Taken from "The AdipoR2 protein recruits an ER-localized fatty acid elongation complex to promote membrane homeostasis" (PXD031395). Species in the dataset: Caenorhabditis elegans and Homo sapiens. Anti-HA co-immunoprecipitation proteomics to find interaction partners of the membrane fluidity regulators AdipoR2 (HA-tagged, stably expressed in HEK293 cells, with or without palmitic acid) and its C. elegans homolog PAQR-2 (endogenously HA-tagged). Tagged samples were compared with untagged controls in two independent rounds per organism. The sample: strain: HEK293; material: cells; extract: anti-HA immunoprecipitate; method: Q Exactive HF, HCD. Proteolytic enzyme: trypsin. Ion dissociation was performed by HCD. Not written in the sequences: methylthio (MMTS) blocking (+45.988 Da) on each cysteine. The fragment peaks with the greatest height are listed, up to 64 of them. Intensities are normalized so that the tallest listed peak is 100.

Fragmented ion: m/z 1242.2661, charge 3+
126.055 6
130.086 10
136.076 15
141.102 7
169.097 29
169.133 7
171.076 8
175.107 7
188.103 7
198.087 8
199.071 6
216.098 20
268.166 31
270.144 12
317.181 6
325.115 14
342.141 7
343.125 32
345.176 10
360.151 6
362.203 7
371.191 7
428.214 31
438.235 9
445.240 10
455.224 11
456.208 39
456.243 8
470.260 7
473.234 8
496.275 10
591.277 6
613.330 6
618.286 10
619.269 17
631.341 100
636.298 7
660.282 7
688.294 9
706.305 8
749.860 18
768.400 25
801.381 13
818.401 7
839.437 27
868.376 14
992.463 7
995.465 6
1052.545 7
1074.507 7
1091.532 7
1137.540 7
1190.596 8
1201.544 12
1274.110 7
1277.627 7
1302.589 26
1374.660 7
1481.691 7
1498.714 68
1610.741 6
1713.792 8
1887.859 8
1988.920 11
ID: SVRQSSGLYSLSSVVSVTSSSQPVTCNVAHPATNTK (90%)
PTMs: only the fixed ones; Elemental formula: C155H258N46O56S2; Calculated mass: 3723.8196 Da; Error: -11.6 ppm; Explained intensity: 54%; Precursor neutral mass: 3723.776 Da
Interpreted peaks: 130.086: y1-NH3+ | 136.076: imm Y | 169.097: b2-H2O+ | 188.103: internal QS-CO | 198.087: internal QS-H2O | 216.098: internal QS | 270.144: internal PAT | 345.176: y3-NH3+ | 360.151: internal QSSG | 362.203: y3+ | 445.240: y4-H2O+ | 613.330: y6-H2O+ | 631.341: y6+ | 660.282: internal PVTCNV | 749.860: y14++ | 768.400: y7+ | 839.437: y8+ | 1052.545: y10+ | 1137.540: y22++ | 1201.544: y11+ | 1274.110: y25++ | 1302.589: y12+ | 1481.691: y14-NH3+ | 1498.714: y14+ | 1713.792: y16+ | 1887.859: y18+ | 1988.920: y19+